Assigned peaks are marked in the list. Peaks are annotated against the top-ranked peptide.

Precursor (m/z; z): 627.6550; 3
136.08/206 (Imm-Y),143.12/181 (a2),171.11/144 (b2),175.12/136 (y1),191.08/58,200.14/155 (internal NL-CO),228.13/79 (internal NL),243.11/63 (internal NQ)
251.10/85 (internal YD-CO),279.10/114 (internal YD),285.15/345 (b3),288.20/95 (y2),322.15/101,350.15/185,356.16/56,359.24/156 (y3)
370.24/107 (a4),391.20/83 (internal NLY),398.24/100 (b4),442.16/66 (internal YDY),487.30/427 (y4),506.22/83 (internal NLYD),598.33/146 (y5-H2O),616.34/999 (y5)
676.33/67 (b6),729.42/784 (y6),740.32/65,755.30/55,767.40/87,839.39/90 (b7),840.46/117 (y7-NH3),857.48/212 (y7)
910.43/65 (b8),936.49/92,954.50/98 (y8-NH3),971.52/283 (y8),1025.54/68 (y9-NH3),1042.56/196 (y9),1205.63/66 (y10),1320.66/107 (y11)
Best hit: AVNLYDYANQLEQALR (0.99)
Formula: C83H129N23O27; Calculated mass: 1879.9428 Da; Error: +0.2 ppm; Explained intensity: 89%; Bonds covered: 14 of 15; Species: Staphylococcus aureus; Order not shown by the fragments: A1-V2

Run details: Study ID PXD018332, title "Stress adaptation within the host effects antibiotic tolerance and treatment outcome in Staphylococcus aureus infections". Source species: Staphylococcus aureus. Sample details: extract: insoluble protein fraction, trypsin digest. Digest: trypsin. Spectra were acquired on Q Exactive.